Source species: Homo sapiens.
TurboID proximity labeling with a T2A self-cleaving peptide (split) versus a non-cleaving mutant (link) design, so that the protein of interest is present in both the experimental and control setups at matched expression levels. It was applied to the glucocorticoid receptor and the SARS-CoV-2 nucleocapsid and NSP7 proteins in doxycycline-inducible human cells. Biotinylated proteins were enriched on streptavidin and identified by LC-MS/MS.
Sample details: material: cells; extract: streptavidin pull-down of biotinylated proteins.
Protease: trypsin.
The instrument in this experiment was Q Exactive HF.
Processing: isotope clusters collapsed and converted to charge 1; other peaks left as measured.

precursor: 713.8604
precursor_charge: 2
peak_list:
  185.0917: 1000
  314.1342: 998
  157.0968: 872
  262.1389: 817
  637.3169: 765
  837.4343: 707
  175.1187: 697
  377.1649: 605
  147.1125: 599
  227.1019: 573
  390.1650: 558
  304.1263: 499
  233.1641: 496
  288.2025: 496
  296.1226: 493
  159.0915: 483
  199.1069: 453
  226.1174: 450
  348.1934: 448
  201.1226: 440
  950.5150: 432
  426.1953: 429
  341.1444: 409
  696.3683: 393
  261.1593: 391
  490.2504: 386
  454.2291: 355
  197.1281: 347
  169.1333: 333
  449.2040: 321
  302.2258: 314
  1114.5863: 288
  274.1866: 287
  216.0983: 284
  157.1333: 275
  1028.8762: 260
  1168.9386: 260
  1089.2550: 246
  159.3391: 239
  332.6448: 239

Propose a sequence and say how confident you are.
SPEYLSLFIDDK
Conf.: 0.99

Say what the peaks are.
m/z 147.1125: y1
m/z 262.1389: y2
m/z 377.1649: y3
m/z 490.2504: y4
m/z 637.3169: y5
m/z 837.4343: y7
m/z 950.5150: y8
m/z 185.0917: b2
m/z 314.1342: b3
m/z 296.1226: b3-18
m/z 157.0968: a2
m/z 199.1069: internal PE-28
m/z 201.1226: internal LS
m/z 227.1019: internal PE
m/z 233.1641: internal LF-28
m/z 261.1593: internal LF
m/z 348.1934: internal SLF
m/z 390.1650: internal PEY

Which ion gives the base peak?
Peak at m/z 185.0917, assigned b2: the first 2 residues (SP), charge 1+.